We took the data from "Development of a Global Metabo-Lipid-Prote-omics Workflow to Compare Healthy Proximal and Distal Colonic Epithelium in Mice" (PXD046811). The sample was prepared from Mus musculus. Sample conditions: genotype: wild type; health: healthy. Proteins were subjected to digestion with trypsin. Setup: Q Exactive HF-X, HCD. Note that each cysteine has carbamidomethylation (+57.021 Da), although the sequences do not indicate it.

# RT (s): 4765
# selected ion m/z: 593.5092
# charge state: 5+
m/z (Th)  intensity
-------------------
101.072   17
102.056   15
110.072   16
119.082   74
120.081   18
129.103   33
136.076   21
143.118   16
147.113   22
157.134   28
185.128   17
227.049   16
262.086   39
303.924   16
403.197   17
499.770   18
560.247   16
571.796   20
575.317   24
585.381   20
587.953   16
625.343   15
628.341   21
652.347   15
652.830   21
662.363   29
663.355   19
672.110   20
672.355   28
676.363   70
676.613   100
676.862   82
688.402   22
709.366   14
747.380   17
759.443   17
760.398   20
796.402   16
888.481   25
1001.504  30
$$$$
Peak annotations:
147.113,y1 +K
403.197,y10+++
652.830,y11++ +P
709.366,y12++ +L
760.398,y20+++
262.086,b2 +TC
129.103,y1-H2O
110.072,imm H
Ranked matches:
1. TCPPTKPGMLNVHLLPHTHDDVGWLK, 0.60
Neutral mass: 2962.510 Da
Probably co-isolated: GLQEALETVAR (2+, m/z 593.82): y5 575.317, y6 688.402, y7 759.443, y8 888.481